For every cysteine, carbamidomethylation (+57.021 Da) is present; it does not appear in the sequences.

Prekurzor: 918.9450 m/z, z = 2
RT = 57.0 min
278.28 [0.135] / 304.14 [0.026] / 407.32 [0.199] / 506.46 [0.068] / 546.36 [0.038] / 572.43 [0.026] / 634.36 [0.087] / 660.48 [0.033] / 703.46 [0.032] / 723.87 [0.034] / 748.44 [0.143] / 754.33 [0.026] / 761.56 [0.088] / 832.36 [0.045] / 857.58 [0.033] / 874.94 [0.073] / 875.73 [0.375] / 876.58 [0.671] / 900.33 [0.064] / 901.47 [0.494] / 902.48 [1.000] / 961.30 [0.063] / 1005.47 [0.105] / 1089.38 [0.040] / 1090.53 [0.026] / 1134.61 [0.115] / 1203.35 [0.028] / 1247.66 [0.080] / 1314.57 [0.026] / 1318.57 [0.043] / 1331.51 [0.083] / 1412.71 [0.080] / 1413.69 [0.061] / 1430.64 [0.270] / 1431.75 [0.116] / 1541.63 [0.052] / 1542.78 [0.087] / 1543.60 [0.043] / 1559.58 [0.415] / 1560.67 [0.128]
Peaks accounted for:
- 278.28: y2
- 407.32: y3
- 506.46: y4
- 572.43: b6-H2O
- 634.36: y5
- 703.46: b7
- 723.87: y12^2+
- 748.44: y6
- 832.36: b8
- 876.58: y7
- 961.30: b9
- 1005.47: y8
- 1089.38: b10
- 1090.53: b10 M+1
- 1134.61: y9
- 1203.35: b11
- 1247.66: y10
- 1314.57: b12-NH3
- 1318.57: y11
- 1331.51: b12
- 1412.71: b13-H2O
- 1430.64: b13
- 1431.75: b13 M+1
- 1541.63: b14-H2O
- 1542.78: b14-NH3
- 1543.60: b14-NH3 M+1
- 1559.58: b14
- 1560.67: b14 M+1
Interpretation: DAGFQALEEQNQVEPR(+6.02)
Conf.: very strong, 99%
Elemental formula: C71[13C]6H119N23O29
Monoisotopic mass: 1835.8745 Da
Error: +0.5 ppm
Backbone bonds with an ion: 11 of 15
Protein match: Golgi integral membrane protein 4 (Golim4, Q8BXA1)
Residues: 277-292
Precursor neutral mass: 1835.875 Da
Order not fixed by the main ion series: D1-F4, P15-R16

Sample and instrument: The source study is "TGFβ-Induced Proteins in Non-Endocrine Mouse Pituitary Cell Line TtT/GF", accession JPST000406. The specimen is from Mus musculus. Experimental condition: strain: TtT/GF; material: cultured cells; silac mix: vehicle (light) and SB431542 TGFβ receptor I inhibitor (heavy); fraction: fraction 1. Proteins were subjected to digestion with trypsin. Instrument: LTQ Orbitrap. MS2 resolution: low (0.5 m/z tolerance).